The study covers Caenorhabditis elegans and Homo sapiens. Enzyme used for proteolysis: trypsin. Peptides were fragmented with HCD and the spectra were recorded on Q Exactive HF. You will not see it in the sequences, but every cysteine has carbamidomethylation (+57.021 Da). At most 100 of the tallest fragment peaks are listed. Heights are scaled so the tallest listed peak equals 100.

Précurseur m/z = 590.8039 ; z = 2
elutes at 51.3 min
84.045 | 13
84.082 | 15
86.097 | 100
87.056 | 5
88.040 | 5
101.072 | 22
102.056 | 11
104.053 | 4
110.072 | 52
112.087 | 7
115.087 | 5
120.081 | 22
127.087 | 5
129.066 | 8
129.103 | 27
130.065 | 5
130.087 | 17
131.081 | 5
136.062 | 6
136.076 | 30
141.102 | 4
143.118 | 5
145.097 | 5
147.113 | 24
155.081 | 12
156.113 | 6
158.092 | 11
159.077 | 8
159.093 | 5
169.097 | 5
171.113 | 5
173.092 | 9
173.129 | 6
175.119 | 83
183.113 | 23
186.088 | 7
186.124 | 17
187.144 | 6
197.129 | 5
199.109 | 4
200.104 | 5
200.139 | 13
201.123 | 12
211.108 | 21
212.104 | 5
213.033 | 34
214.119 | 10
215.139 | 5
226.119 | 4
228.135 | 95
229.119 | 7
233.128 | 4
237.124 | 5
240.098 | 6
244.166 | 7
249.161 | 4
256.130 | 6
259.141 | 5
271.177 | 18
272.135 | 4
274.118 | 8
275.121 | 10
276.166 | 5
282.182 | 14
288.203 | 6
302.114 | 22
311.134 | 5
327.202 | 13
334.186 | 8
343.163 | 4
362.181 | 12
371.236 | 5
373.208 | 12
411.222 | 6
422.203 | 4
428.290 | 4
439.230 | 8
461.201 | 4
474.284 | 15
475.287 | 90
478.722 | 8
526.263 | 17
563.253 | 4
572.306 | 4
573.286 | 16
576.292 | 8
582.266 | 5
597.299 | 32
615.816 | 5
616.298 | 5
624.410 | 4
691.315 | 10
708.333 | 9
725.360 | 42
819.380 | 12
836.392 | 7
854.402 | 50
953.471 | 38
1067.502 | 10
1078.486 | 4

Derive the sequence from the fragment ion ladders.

The 2+ precursor at m/z 590.8039 corresponds to a neutral mass of 1179.593 Da.

y series read C-terminus first; origin at water plus a proton (19.018):
y1 175.119: +156.101 = R
y2 276.166: +101.047 = T
y3 439.230: +163.064 = Y
y4 526.263: +87.033 = S
y5 597.299: +71.036 = A
y6 725.360: +128.061 = Q
y7 854.402: +129.042 = E
y8 953.471: +99.069 = V
y9 1067.502: +114.031 = N
Last y -> MH+ (whole peptide): 113.10 = L/I

The b ladder begins at 1.007 (a proton) and is read from the N-terminus:
b2 228.135: +227.128 = a gap that may be A + R, or L/I + N, or Q + V (this step gives no order)
b3 327.202: +99.067 = V

LNVEQASYTR is the matched peptide, and its calculated mass is 1179.588 Da. Note that the steps do not separate L from I.

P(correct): 99%
Peak annotations:
y1	175.12
y2	276.17
y3	439.23
y4	526.26
y5	597.30
y6	725.36
y7	854.40
y8	953.47
y9	1067.50
b2	228.14
b3	327.20
y1-17	158.09
y2-17	259.14
y3-17	422.20
y6-17	708.33
y7-18	836.39
b2-17	211.11
a2	200.14
int(AS-28)	131.08
int(AS)	159.08
int(NV-28)	186.12
int(QA)	200.10
int(VE-28)	201.12
int(NV)	214.12
int(VE)	229.12
int(NVE)	343.16
imm. E-18	84.05
imm. L/I	86.10
imm. N	87.06
imm. Q	101.07
imm. E	102.06
imm. R-17	112.09
imm. Y	136.08